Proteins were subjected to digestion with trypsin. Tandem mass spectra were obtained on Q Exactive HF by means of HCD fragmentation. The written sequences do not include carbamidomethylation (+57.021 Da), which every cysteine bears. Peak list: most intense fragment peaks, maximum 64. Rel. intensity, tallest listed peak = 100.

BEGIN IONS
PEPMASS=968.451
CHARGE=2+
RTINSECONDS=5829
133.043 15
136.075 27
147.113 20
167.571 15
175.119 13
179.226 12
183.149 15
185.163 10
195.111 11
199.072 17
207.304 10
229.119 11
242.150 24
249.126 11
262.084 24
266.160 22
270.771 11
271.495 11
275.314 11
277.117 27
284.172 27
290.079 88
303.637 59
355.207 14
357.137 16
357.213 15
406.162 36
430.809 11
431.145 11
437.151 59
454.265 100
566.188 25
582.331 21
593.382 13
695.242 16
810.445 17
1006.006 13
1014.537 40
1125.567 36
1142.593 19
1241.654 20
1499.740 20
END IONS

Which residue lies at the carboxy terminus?
Lysine, i.e. K.

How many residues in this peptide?
16 amino acid residues.

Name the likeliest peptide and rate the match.
CEFEEVQGFLDQVAHK
Confidence: firm

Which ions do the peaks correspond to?
a1: 133.043
y1: 147.113
int(EV): 229.119
a2: 262.084
y2-H2O: 266.160
int(EF): 277.117
y2: 284.172
b2: 290.079
y3: 355.207
int(EFE): 406.162
b3: 437.151
b4: 566.188
y5: 582.331
b5: 695.242
y7: 810.445
y9: 1014.537
y10-NH3: 1125.567
y10: 1142.593
y11: 1241.654
y13: 1499.740

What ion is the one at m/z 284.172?
The peak at m/z 284.172 belongs to y2, i.e. the last 2 residues (HK), charge 1+.

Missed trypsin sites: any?
None.

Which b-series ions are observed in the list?
b2, b3, b4 and b5.